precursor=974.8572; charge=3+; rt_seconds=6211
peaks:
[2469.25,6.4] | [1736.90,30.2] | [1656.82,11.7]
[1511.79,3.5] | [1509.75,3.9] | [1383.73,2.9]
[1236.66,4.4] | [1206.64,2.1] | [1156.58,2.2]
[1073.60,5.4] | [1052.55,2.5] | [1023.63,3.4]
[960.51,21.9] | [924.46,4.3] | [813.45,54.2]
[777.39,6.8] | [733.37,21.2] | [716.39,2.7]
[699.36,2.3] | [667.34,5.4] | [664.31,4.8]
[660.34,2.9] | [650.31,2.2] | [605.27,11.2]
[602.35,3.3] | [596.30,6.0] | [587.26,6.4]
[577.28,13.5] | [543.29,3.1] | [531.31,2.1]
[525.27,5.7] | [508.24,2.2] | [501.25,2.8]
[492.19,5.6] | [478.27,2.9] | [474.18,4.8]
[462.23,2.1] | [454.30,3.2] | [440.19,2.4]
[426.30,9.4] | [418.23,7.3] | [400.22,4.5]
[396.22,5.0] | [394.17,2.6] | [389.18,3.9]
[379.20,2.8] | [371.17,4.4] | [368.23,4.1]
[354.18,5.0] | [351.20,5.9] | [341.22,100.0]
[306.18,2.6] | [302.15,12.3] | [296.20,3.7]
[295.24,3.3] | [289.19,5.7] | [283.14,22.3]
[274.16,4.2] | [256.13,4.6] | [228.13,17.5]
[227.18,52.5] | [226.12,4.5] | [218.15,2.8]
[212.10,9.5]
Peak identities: 212.10 = PN internal, 218.15 = y2, 226.12 = PQ internal, 227.18 = b2, 228.13 = IN internal, 283.14 = PQG internal, 289.19 = y3, 302.15 = PGF internal, 341.22 = b3, 354.18 = PQGA internal, 389.18 = PGFS internal, 396.22 = PNAI internal, 400.22 = y4-H2O, 418.23 = y4, 426.30 = a4, 454.30 = b4, 492.19 = PGFSC internal, 525.27 = PNAIE internal, 531.31 = y5, 596.30 = PNAIEA internal, 602.35 = y6, 605.27 = PGFSCL internal, 664.31 = PQGAFY internal, 699.36 = y7-NH3, 716.39 = y7, 813.45 = y8, 960.51 = y9, 1073.60 = y10, 1236.66 = y11, 1383.73 = y12, 1511.79 = y14, 1736.90 = y16, 2469.25 = y23
Peptide call: LINIPGFSCLKPQGAFYLFPNAIEAAK
Assignment confidence: 99%
Modifications: none
Monoisotopic mass: 2921.5514 Da
Mass error: -0.5 ppm
Matched intensity: 75%
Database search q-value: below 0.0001
From protein: Aminotransferase (BG04_3691, A0A0B6AX63)
Neutral mass: 2921.550 Da
Stretches of unproven order: P5-K11, P12-Q13, G14-A15, A26-K27

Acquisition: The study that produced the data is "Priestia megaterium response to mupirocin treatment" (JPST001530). Sample organism: Priestia megaterium NBRC 15308 = ATCC 14581. Conditions of this sample: strain: NBRC 15308 (ATCC 14581). Digestion enzyme: trypsin. Note that the instrument was Q Exactive.